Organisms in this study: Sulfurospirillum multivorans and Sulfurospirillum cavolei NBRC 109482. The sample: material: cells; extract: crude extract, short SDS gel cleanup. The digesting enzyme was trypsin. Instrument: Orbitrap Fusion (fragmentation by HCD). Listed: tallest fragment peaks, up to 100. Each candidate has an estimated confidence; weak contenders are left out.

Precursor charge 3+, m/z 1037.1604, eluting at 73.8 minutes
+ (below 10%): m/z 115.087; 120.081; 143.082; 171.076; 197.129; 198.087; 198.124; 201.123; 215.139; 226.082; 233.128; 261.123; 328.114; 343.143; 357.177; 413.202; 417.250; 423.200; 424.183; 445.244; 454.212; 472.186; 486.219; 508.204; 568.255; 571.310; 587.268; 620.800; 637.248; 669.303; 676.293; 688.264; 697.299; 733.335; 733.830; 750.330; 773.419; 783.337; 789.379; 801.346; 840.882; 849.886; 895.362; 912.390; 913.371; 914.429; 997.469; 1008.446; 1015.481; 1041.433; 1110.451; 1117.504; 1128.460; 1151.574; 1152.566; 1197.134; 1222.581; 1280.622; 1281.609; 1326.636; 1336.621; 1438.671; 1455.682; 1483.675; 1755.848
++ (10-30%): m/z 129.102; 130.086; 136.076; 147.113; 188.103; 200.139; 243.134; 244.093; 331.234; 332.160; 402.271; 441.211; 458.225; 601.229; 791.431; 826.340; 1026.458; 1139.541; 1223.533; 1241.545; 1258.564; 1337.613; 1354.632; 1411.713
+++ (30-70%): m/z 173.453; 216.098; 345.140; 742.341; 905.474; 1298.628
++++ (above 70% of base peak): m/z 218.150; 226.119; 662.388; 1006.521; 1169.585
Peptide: NTPQPMNEESLLTNELEYTNEPYAIAK
Chance of being right: 99%
Close rivals: none found
Mods: none | Molecular formula: C135H209N33O49S | Explained intensity: 80% | Bonds covered: 20 of 26 | Order not fixed by the main ion series: N1-T2, P3-Q4, P5-M6, N7-E8, N14-E15, P22-Y23
Interpreted peaks: y6 = 662.388, y2 = 218.150, int(PQ) = 226.119, y10 = 1169.585, y9 = 1006.521, y8 = 905.474, y11 = 1298.628, b2 = 216.098, int(TNE) = 345.140, y1 = 147.113, y3 = 331.234, int(PYA) = 332.160, y1-H2O = 129.102, y7 = 791.431, int(NE) = 244.093, immonium Y = 136.076, b4 = 441.211, a2 = 188.103, y12 = 1411.713, y4 = 402.271, int(LTNE) = 458.225, int(EL) = 243.134, b11 = 1241.545, int(PMNEE) = 601.229, b11-H2O = 1223.533, y1-NH3 = 130.086, b12 = 1354.632, y2-H2O = 200.139, b12-NH3 = 1337.613, int(PQ-CO) = 198.124, b10-H2O = 1110.451, int(PYAI) = 445.244, int(LT) = 215.139, int(NEL) = 357.177, int(PQPM) = 454.212, b8-NH3 = 895.362, b12-H2O = 1336.621, int(PY) = 261.123, b4-H2O = 423.200, y11-H2O = 1280.622, y2-NH3 = 201.123, int(EYTN) = 508.204, b6 = 669.303, b10 = 1128.460, int(NE-H2O) = 226.082, int(PMNE) = 472.186, y7-H2O = 773.419, int(PQPMNE) = 697.299, int(NELE) = 486.219, b4-NH3 = 424.183, y11-NH3 = 1281.609, int(PY-CO) = 233.128, int(PQPMN) = 568.255, int(PMNEES) = 688.264, y10-NH3 = 1152.566, b13 = 1455.682, b9 = 1041.433, int(LT-H2O) = 197.129, a12 = 1326.636, int(PMN) = 343.143, y10-H2O = 1151.574, b8 = 912.390, b2-H2O = 198.087, y15 = 1755.848